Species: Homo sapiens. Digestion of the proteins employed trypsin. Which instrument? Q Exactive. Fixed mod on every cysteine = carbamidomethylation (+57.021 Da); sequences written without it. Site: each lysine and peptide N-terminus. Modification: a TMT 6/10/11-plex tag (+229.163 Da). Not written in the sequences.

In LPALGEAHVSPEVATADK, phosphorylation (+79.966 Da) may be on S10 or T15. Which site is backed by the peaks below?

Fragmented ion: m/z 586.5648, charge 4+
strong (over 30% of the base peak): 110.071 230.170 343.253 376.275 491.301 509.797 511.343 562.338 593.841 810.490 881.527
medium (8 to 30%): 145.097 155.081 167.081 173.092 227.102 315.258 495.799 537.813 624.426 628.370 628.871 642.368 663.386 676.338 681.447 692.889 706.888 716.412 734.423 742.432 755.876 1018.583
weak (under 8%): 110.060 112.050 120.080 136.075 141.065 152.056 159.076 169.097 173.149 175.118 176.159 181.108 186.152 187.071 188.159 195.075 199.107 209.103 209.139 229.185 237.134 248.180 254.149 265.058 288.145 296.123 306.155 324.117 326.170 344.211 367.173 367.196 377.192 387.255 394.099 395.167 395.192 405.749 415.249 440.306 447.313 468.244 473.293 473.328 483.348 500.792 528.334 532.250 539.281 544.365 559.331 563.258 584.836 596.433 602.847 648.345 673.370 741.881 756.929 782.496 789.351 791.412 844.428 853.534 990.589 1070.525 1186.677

The modified residue is S10: LPALGEAHVS[Phospho]PEVATADK. Evidence: y4 at 663.386, y5 at 734.423 and b12++ at 755.876. Fits S10. Does not fit T15.

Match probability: 99%
Interpreted peaks: y1 +K (376.275), y2 +D (491.301), y3 +A (562.338), y4 +T (663.386), y5 +A (734.423), b1 +L (343.253), b2 +P (440.306), b3 +A (511.343), b4 +L (624.426), b5 +G (681.447), b6 +E (810.490), b7 +A (881.527), b8 +H (1018.583), b8++ (509.797), b9++ +V (559.331), b12++ +S[Phospho]PE (755.876), y2-H2O (473.293), y5-H2O (716.412), b8-H2O++ (500.792), b10-H3PO4 (1186.677), b10-H3PO4++ (593.841), b11-H3PO4++ (642.368), b12-H3PO4++ (706.888), a1 (315.258), a3 (483.348), a4 (596.433), a6 (782.496), a7 (853.534), a8 (990.589), int AT-CO (145.097), int AT-H2O (155.081), int GE-CO (159.076), int PA (169.097), int AT (173.092), int AH-CO (181.108), int GE (187.071), int PE-CO (199.107), int AH (209.103), int HV-CO (209.139), int PE (227.102), int HV (237.134), int S[Phospho]P (265.058), int PEV (326.170), int S[Phospho]PE (394.099), int GEAH (395.167), int PALGE (468.244), int PALGEA (539.281), H immonium (110.071), whole tag (230.170)